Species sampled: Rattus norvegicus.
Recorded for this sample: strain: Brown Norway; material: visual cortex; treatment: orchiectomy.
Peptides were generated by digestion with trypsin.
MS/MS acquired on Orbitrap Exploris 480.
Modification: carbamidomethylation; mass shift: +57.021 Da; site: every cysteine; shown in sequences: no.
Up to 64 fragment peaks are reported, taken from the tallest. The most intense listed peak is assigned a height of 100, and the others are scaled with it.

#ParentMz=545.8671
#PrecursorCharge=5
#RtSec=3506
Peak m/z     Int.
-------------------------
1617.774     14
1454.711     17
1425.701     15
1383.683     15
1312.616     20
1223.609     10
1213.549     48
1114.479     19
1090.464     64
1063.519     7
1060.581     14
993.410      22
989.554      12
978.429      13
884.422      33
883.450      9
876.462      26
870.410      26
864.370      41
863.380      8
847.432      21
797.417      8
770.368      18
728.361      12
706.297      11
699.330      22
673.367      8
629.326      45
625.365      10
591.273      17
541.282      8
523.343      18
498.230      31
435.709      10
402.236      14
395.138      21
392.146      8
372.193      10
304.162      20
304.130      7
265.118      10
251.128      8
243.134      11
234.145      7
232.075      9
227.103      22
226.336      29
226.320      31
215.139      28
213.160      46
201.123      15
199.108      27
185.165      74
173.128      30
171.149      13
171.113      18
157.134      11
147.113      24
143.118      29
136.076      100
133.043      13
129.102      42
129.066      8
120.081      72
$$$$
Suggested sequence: KDHADVSNQLYACYAIGKDVQAMK
Probability: 0.90
Modifications: only the fixed ones
Elemental formula: C117H185N33O38S2
Calculated mass: 2724.3000 Da
Intensity explained: 25%
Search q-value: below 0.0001
Protein: V-type proton ATPase subunit B, brain isoform (Atp6v1b2, P62815)
Species: Rattus norvegicus
Peak annotations:
  129.10 y1-H2O
  133.04 imm(C(cam))
  136.08 imm(Y)
  147.11 y1
  227.10 b2-NH3
  395.14 internal-YAC
  498.23 b9++
  876.46 y8
  978.43 b9-NH3
  989.55 y9
  1060.58 y10
  1383.68 y12
  1454.71 y13
  1617.77 y14
Likely co-fragmented peptide: AVVVNAAQLASYSQSK, charge 3, m/z 545.96; its peaks: b2 171.11, y2 234.15, b7 625.37, y6 699.33, y7 770.37, y8 883.45